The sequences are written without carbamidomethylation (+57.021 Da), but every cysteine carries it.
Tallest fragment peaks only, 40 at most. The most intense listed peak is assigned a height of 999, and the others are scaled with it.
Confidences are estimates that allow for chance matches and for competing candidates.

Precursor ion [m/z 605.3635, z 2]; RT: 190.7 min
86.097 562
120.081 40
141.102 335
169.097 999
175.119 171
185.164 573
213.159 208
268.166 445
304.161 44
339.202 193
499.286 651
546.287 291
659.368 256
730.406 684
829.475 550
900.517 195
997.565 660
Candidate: VLPAVAILEER (99%)
Modifications: none
Precursor error: -0.4 ppm
Share of listed intensity explained: 99%
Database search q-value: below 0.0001
Source protein: Phosphoglycerate kinase (pgk, Q88D64)
Peak identities: {"175.119": "y1", "304.161": "y2", "546.287": "y4", "659.368": "y5", "730.406": "y6", "829.475": "y7", "900.517": "y8", "997.565": "y9", "499.286": "y9++", "213.159": "b2", "185.164": "a2", "141.102": "int. PA-CO", "169.097": "int. PA", "268.166": "int. PAV", "339.202": "int. PAVA", "86.097": "L/I immonium"}

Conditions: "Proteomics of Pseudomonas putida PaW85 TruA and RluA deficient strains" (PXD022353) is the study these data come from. Sample: Pseudomonas putida KT2440. Sample details: strain: PaW85 (KT2440 isogenic); material: whole cells; genotype: truA deletion; medium: M9 glucose + casamino acids; time: mid-log phase. Peptides were produced with trypsin as the protease. MS instrument: LTQ Orbitrap XL.